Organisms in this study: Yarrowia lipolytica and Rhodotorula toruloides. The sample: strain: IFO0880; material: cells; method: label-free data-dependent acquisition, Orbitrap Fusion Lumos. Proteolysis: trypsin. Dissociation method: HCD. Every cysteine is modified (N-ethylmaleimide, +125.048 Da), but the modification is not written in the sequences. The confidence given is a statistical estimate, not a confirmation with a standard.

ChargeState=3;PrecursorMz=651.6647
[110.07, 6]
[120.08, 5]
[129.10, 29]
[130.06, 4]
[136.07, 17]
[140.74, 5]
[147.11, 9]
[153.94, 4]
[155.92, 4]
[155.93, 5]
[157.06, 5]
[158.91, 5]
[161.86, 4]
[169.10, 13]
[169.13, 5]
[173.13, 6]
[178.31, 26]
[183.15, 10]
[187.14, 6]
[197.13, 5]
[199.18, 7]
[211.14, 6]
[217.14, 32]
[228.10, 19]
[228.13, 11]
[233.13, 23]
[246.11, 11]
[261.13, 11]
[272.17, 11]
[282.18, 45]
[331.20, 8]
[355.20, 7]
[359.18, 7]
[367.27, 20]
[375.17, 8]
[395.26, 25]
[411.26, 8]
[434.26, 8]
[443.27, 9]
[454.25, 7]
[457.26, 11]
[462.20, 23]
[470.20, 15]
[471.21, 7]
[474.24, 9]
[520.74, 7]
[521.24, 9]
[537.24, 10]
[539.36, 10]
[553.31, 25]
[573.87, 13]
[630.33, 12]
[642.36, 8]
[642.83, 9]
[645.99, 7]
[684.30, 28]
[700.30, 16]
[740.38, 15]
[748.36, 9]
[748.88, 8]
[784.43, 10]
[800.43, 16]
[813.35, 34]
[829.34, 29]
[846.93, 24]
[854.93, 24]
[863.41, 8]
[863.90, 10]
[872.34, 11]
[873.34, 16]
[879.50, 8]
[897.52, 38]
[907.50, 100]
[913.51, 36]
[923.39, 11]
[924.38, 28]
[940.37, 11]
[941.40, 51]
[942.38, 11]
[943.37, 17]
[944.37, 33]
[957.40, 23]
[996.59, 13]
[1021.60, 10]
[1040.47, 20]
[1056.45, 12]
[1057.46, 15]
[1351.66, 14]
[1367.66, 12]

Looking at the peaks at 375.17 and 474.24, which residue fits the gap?
The difference is 99.07, which corresponds to valine (V), residue mass 99.07.

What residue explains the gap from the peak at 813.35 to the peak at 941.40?
The gap equals 128.05 and corresponds to glutamine (Q), which has a residue mass of 128.06.

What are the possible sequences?
  M[+15.9949]LNVKPTIVQEYENMK, probability 99%

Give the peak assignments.
  147.11 y1 +K
  521.24 y4 +ENM
  684.30 y5 +Y
  813.35 y6 +E
  941.40 y7 +Q
  471.21 y7++
  1040.47 y8 +V
  520.74 y8++
  1351.66 y11 +PTI
  740.38 y12++ +K
  846.93 y14++ +NV
  261.13 b2 +M[+15.9949]L
  375.17 b3 +N
  474.24 b4 +V
  800.43 b7 +KPT
  913.51 b8 +I
  457.26 b8++
  129.10 y1-H2O
  923.39 y7-H2O
  924.38 y7-NH3
  462.20 y7-H2O++
  197.13 b2-CH4SO
  233.13 a2
  630.33 prec-CH4SO+++
  645.99 prec-NH3+++
  411.26 internal-PTIV
  136.07 imm. Y
Probable second peptide in the scan: LPALPSAVPPSPR (2+, m/z 651.38): b2 211.14, y2 272.17, b3 282.18, b4 395.26, y5 553.31, y9 907.50